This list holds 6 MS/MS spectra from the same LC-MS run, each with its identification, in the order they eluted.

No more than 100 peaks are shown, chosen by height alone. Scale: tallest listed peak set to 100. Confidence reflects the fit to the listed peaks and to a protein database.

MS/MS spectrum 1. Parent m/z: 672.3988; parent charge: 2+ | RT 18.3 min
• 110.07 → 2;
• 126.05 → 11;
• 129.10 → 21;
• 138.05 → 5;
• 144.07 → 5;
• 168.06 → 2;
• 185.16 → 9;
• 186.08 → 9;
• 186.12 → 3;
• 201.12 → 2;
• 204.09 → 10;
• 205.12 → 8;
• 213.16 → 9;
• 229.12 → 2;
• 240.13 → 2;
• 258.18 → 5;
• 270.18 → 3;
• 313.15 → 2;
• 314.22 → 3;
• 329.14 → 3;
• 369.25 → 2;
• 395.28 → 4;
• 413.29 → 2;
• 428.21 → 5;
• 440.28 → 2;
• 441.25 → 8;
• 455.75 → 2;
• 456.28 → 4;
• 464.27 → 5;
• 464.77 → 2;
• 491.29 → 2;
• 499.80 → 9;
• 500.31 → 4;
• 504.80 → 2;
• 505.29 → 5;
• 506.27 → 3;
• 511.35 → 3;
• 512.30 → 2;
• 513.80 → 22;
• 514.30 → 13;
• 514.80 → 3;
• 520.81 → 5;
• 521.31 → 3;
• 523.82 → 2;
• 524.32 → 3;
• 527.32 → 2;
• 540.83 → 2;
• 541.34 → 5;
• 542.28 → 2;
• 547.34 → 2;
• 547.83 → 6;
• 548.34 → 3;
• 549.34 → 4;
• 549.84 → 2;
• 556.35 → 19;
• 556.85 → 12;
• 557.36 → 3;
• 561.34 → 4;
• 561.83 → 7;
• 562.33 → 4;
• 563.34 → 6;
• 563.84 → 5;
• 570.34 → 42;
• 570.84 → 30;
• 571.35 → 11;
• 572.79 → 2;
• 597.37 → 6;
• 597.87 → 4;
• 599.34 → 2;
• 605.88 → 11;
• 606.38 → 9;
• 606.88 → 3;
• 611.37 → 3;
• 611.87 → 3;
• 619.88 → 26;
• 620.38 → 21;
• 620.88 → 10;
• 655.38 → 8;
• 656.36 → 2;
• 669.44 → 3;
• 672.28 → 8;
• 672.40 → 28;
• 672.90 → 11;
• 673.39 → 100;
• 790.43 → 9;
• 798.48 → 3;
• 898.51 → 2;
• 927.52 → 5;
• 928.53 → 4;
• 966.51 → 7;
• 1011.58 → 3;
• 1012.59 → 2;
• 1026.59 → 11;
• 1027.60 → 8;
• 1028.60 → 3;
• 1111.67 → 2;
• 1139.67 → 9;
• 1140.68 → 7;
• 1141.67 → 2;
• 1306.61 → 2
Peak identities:
ion	m/z
y2	205.12
b2	186.12
b3	314.22
b4	413.29
b5	541.34
b6	669.44
b7	798.48
b8	927.52
b8++	464.27
b9	1026.59
b9++	513.80
b10	1139.67
b10++	570.34
b11++	619.88
y11-H2O++	599.34
b4-H2O	395.28
b5-NH3	524.32
b8-NH3++	455.75
b9-H2O++	504.80
b9-NH3++	505.29
b10-H2O++	561.34
b10-NH3++	561.83
b11-NH3++	611.37
a10	1111.67
precursor++	672.40
internal-VL-CO	185.16
internal-EV-CO	201.12
internal-VL	213.16
internal-EV	229.12
b8++ isotope	464.77
b9++ isotope	514.30
b9++ 2nd isotope	514.80
b10-NH3++ isotope	562.33
b10++ isotope	570.84
b10++ 2nd isotope	571.35
b11-NH3++ isotope	611.87
b11++ isotope	620.38
b11++ 2nd isotope	620.88
precursor++ isotope	672.90
b8 isotope	928.53
b9 isotope	1027.60
b9 2nd isotope	1028.60
b10 isotope	1140.68
Call: KGKVQKEEVLVS (confident, 99%)
Theoretical neutral mass: 1342.7820 Da
Error: +0.8 ppm
Source protein: 40S ribosomal protein S14 (LOC103506688, Q0PXX5)
Protein positions: 5-16

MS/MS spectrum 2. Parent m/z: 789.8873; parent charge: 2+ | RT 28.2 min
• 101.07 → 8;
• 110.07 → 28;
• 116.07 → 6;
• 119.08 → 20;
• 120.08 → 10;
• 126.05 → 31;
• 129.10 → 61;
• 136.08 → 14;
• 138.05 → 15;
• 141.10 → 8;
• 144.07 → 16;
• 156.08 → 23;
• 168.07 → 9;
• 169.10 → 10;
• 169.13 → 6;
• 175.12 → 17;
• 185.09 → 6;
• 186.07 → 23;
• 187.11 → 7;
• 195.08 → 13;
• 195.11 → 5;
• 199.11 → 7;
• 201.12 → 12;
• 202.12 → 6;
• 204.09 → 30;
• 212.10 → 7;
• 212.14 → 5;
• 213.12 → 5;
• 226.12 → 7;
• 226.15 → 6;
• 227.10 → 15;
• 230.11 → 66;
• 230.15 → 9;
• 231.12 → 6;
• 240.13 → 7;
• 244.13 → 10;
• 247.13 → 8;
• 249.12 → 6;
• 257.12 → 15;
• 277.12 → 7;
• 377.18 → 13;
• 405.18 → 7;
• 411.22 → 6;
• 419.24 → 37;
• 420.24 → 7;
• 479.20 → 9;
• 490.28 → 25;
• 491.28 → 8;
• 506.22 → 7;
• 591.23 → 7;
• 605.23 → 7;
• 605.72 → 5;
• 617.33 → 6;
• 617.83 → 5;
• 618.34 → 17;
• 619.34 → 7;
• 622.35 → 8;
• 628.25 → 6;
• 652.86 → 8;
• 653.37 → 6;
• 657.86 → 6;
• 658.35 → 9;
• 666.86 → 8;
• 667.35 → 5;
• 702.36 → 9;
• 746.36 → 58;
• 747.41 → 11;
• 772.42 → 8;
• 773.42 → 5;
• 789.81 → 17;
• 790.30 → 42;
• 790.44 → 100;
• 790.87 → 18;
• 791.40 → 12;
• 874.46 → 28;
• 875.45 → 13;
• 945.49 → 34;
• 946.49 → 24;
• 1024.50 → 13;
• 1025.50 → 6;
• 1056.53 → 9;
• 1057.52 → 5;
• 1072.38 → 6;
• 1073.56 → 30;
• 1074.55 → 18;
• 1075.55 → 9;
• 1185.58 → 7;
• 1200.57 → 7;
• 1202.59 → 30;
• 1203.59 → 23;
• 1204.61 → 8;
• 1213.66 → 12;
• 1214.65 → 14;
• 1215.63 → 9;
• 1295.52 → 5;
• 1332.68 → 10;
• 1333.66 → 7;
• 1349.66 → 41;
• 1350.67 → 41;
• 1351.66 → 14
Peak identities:
ion	m/z
y3	419.24
y4	490.28
y5	618.34
y7	874.46
y8	945.49
y9	1073.56
y10	1202.59
y11	1349.66
b2	230.11
b3	377.18
b4	506.22
y9-NH3	1056.53
b2-H2O	212.10
a2	202.12
internal-QFE	405.18
Q immonium	101.07
F immonium	120.08
b2 isotope	231.12
y3 isotope	420.24
y4 isotope	491.28
y5 isotope	619.34
y8 isotope	946.49
y10 isotope	1203.59
y11 isotope	1350.67
y11 2nd isotope	1351.66
Call: TQFEQAQQQAPRF (confident, 99%)
Theoretical neutral mass: 1577.7587 Da
Error: +0.9 ppm
Source protein: Secretory carrier-associated membrane protein (LOC103509284, A0A3Q0IT75)
Protein positions: 348-360

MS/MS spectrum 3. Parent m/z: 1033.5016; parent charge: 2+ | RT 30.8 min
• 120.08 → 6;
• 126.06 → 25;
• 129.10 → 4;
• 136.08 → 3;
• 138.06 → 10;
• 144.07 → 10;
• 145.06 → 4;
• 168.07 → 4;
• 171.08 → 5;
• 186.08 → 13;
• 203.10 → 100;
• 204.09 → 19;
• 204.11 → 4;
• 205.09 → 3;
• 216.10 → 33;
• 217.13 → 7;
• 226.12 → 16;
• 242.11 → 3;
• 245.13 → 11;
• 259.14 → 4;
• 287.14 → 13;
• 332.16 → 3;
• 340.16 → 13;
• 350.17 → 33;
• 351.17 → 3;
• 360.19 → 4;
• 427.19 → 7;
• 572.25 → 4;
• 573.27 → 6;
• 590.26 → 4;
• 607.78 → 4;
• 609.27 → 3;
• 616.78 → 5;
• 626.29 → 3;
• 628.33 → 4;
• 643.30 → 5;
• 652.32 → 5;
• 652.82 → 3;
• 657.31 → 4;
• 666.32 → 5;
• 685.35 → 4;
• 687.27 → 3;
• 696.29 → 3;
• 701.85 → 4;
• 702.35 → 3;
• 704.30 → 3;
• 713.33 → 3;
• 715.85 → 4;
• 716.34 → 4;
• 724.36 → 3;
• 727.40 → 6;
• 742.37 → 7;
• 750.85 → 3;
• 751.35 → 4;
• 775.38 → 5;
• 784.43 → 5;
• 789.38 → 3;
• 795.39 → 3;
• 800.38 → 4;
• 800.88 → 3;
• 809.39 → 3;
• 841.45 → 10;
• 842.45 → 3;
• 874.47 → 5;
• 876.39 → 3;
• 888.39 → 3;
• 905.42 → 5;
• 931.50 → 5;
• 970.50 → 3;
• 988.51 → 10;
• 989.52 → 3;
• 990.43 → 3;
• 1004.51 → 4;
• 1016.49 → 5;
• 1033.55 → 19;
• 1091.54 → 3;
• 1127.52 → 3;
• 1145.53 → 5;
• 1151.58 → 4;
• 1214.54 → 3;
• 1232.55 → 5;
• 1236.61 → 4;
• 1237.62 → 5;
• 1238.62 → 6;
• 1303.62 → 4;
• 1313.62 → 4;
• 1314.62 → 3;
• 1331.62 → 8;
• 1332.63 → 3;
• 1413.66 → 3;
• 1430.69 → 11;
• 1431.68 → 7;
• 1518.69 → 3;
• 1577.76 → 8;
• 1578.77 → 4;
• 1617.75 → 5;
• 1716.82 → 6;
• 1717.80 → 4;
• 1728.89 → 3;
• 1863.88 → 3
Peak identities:
ion	m/z
y2	203.10
y3	350.17
b2	145.06
b3	216.10
b4	287.14
b7	626.29
b8	713.33
b9	876.39
b11	990.43
b15++	716.34
b16	1518.69
b17	1617.75
b17++	809.39
b18	1716.82
b19	1863.88
y3-H2O	332.16
y8-H2O	874.47
b7-NH3	609.27
b8-NH3	696.29
b14-NH3++	643.30
b15-H2O	1413.66
b16-H2O++	750.85
b16-NH3++	751.35
b17-H2O++	800.38
a4	259.14
internal-FP-CO	217.13
internal-PQ	226.12
internal-GPS	242.11
internal-FP	245.13
internal-PQN	340.16
internal-PQNSY	590.26
internal-PSKESV	628.33
F immonium	120.08
Y immonium	136.08
y2 isotope	204.11
y3 isotope	351.17
b17-H2O++ isotope	800.88
Call: SGAAPQNSYGGPSKESVVFPS (fairly confident, 90%)
Theoretical neutral mass: 2064.9752 Da
Error: +6.5 ppm
Source protein: Protein yellow-like (LOC103513958, A0A1S3D9F2)
Protein positions: 437-457

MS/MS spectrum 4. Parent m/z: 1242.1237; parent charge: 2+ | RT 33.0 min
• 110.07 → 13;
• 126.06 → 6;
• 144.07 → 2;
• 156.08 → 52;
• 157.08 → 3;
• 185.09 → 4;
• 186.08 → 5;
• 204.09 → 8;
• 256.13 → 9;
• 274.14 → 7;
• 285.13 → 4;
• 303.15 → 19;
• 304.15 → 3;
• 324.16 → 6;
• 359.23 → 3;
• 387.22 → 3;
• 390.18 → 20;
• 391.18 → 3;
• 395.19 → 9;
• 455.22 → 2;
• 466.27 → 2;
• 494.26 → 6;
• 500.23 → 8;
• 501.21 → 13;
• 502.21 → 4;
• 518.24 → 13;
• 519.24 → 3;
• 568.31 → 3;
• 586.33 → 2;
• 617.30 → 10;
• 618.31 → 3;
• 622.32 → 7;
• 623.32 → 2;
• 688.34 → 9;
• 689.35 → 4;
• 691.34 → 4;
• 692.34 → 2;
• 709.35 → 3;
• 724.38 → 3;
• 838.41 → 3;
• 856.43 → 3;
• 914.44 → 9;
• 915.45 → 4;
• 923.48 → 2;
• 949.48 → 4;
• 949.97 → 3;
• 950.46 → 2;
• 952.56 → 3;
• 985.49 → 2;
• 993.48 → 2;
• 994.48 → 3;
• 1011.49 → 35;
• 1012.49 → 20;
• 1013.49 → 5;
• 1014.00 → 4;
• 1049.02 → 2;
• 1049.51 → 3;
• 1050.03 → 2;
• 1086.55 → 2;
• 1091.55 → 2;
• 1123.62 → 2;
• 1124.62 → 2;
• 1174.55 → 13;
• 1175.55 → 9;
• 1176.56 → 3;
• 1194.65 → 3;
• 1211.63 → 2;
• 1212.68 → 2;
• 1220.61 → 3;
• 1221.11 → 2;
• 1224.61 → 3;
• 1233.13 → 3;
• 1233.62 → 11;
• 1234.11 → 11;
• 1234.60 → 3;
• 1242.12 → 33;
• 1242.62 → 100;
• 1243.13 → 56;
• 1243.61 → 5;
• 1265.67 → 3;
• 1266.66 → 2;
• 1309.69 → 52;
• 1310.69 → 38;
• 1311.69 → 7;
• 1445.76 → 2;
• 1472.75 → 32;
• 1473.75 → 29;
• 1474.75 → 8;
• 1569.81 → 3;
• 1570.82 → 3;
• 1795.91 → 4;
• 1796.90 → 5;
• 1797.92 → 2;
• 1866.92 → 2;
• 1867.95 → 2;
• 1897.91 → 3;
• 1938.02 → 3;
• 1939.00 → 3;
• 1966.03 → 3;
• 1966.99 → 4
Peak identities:
ion	m/z
y1	156.08
y2	303.15
y3	390.18
y4	518.24
y5	617.30
y6	688.34
y8	914.44
y9	1011.49
y10	1174.55
y17	1897.91
y20++	1049.02
b3	274.14
b4	387.22
b7	586.33
b10	952.56
b12	1123.62
b13	1194.65
b14	1309.69
b15	1472.75
b16	1569.81
b18	1795.91
b19	1866.92
b20	1966.03
y2-H2O	285.13
y4-H2O	500.23
y4-NH3	501.21
y9-H2O	993.48
b2-H2O	185.09
b3-H2O	256.13
b7-H2O	568.31
a4	359.23
a20	1938.02
precursor-H2O++	1233.13
precursor-NH3++	1233.62
precursor++	1242.12
internal-PPE	324.16
internal-PPEA	395.19
internal-PPEAV	494.26
internal-PPEAVQ	622.32
H immonium	110.07
y1 isotope	157.08
y2 isotope	304.15
y3 isotope	391.18
y4-NH3 isotope	502.21
y4 isotope	519.24
y5 isotope	618.31
internal-PPEAVQ isotope	623.32
y6 isotope	689.35
y8 isotope	915.45
y9 isotope	1012.49
y9 2nd isotope	1013.49
y20++ isotope	1049.51
b12 isotope	1124.62
y10 isotope	1175.55
y10 2nd isotope	1176.56
precursor-NH3++ isotope	1234.11
precursor-NH3++ 2nd isotope	1234.60
b14 isotope	1310.69
b14 2nd isotope	1311.69
b15 isotope	1473.75
b15 2nd isotope	1474.75
b16 isotope	1570.82
b18 isotope	1796.90
b18 2nd isotope	1797.92
Call: TTAIAGAPIRGNADYPPEAVQSFH (confident, 99%)
Theoretical neutral mass: 2482.2241 Da
Error: +3.5 ppm
Source protein: Death-associated protein 1 (LOC103518836, A0A1S3DJB6)
Protein positions: 53-76

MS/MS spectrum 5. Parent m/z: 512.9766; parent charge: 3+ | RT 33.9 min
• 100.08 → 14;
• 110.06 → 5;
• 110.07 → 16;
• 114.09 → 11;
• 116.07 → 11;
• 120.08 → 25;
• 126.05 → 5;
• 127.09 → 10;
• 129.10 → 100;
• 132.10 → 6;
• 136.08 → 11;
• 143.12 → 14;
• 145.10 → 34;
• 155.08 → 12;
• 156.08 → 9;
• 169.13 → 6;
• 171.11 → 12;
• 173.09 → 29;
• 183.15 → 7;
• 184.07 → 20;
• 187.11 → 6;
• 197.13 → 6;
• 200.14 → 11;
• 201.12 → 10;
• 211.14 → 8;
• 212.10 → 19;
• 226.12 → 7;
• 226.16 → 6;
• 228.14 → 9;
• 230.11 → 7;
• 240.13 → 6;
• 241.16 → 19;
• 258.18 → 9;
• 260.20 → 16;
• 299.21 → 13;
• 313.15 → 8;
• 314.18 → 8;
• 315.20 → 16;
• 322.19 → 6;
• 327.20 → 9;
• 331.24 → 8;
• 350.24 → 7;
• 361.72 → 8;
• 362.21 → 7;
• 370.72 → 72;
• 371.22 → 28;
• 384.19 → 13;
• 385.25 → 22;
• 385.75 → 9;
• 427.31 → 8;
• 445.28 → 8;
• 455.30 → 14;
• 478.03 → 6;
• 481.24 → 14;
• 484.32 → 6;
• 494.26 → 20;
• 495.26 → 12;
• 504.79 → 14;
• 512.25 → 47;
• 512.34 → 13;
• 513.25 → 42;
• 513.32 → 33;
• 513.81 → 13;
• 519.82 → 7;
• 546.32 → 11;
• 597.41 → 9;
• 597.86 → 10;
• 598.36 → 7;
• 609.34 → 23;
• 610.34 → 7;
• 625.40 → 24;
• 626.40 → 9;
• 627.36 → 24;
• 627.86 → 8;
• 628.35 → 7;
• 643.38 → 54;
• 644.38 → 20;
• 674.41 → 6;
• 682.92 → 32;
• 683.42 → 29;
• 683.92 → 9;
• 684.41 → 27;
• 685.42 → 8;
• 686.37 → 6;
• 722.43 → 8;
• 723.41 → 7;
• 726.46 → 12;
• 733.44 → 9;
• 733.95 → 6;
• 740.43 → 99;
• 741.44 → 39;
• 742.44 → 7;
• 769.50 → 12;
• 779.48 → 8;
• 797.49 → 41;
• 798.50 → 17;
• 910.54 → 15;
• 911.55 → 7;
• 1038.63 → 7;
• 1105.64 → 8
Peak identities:
ion	m/z
y1	132.10
y2	260.20
y3	331.24
y4	445.28
y5	546.32
y6	643.38
y6++	322.19
y7	740.43
y7++	370.72
y9	910.54
y10	1038.63
y10++	519.82
y12++	597.86
y14++	682.92
y15++	733.44
b2	173.09
b3	230.11
b8	684.41
b9	797.49
y1-H2O	114.09
y7-H2O	722.43
y7-H2O++	361.72
y14-NH3++	674.41
b2-H2O	155.08
b3-H2O	212.10
b9-H2O	779.48
a2	145.10
a9	769.50
internal-GL-CO	143.12
internal-GL	171.11
internal-LP-CO	183.15
internal-AK	200.14
internal-LP	211.14
internal-GLG	228.14
internal-KGL	299.21
internal-PTN	313.15
internal-GLGV	327.20
internal-PPTNA	481.24
internal-PPTNAK	609.34
y7++ isotope	371.22
y12++ isotope	598.36
internal-PPTNAK isotope	610.34
y6 isotope	644.38
y14++ isotope	683.42
y14++ 2nd isotope	683.92
b8 isotope	685.42
y15++ isotope	733.95
y7 isotope	741.44
y7 2nd isotope	742.44
b9 isotope	798.50
y9 isotope	911.55
Call: ATGLGVKGLPPTNAKL (confident, 99%)
Theoretical neutral mass: 1535.9035 Da
Error: +2.9 ppm
Source protein: Regucalcin-like (LOC103519478, A0A3Q0JE89)
Protein positions: 222-237

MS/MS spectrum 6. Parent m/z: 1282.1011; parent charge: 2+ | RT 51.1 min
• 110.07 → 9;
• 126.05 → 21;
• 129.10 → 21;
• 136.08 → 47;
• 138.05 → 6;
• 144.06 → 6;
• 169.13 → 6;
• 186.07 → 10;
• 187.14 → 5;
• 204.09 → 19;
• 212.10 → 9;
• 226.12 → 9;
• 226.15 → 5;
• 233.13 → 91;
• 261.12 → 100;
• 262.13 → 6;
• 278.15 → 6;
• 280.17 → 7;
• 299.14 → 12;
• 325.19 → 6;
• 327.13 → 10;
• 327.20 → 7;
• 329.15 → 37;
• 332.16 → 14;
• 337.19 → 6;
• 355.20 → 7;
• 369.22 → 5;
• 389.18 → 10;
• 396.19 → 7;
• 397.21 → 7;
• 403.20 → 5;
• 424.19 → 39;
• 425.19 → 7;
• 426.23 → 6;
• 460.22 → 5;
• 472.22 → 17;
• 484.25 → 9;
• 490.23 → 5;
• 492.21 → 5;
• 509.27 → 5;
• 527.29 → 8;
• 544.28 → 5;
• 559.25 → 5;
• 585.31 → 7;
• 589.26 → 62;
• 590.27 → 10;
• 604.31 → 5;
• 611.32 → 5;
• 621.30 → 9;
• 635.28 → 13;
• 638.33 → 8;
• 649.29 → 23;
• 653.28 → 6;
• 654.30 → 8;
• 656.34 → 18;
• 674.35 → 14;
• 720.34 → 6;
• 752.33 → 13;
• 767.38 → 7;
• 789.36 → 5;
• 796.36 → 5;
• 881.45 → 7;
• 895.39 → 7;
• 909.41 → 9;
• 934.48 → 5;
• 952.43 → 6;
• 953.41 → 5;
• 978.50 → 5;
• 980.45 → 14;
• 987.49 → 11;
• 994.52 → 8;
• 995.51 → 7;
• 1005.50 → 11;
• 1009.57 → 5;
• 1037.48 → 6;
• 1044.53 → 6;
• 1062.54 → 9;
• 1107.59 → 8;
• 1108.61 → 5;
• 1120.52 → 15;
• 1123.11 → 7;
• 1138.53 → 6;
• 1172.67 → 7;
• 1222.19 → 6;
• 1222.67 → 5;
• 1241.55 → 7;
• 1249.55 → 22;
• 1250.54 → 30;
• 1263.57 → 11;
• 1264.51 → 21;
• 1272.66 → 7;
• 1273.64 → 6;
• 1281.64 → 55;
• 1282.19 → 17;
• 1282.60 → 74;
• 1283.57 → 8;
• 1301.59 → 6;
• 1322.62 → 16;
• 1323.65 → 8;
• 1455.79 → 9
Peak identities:
ion	m/z
y2	329.15
y3	492.21
y4	589.26
y5	752.33
y10	1241.55
b5	426.23
b6	527.29
b7	674.35
b9	934.48
b10	1005.50
b11	1062.54
b13	1322.62
b3-H2O	212.10
b6-H2O	509.27
b7-H2O	656.34
b10-H2O	987.49
b11-H2O	1044.53
internal-AGP	226.12
internal-PYA	332.16
internal-TGPV	355.20
internal-PYAG	389.18
internal-YPY	424.19
internal-PYAGT	490.23
Y immonium	136.08
internal-YPY isotope	425.19
y4 isotope	590.27
Call: ATGPVTFPYAGPYPYAGTYPYYF (confident, 99%)
Theoretical neutral mass: 2562.1784 Da
Error: +3.6 ppm
Source protein: Uncharacterized protein LOC108253140 (LOC108253140, A0A1S4EIX4)
Protein positions: 50-72

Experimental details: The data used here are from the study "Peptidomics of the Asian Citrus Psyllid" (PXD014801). Sample species: Diaphorina citri. The peptides went into the measurement without being digested by a protease. Data acquired on Orbitrap Fusion Lumos.